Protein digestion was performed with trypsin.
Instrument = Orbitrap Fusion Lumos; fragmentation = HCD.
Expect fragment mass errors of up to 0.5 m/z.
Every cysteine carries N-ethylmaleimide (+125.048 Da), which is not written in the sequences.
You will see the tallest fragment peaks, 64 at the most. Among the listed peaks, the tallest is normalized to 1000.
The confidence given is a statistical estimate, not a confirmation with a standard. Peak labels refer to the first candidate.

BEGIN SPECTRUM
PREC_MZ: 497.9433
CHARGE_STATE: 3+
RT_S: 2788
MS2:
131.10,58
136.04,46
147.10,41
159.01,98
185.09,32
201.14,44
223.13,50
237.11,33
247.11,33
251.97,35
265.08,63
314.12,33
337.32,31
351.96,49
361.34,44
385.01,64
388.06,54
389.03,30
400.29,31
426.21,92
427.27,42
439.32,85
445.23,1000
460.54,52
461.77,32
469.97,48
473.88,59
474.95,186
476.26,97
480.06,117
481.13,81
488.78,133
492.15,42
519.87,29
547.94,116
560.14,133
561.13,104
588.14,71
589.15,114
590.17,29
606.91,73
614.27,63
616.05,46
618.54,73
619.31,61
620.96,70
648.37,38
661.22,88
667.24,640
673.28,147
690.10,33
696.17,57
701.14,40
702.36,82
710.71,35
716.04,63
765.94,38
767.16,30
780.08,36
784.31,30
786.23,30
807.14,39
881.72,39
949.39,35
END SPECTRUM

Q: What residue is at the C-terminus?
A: Lysine, i.e. K.

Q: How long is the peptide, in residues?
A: Its length is 14 residues.

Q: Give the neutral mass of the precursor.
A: Neutral mass: 1490.808 Da; formula: (m/z − 1.00728) × 3.

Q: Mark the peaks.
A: 147.10 (y1) | 560.14 (y5) | 949.39 (y8) | 474.95 (y8²⁺) | 667.24 (y12²⁺) | 445.23 (y12³⁺) | 159.01 (b2) | 439.32 (y12-H2O³⁺) | 673.28 (y6 or b13²⁺) | 702.36 (y13-NH3²⁺ or y13-H2O²⁺) | 136.04 (imm(Y))

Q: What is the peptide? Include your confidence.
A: ASPDTAYIISGLRK
Confidence in the match: almost certain

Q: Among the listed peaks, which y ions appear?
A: y1, y5, y8 and y12.

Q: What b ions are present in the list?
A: b2.

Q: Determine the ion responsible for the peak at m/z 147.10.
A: The identity of the m/z 147.10 peak is y1: the last residue (K), charge 1+.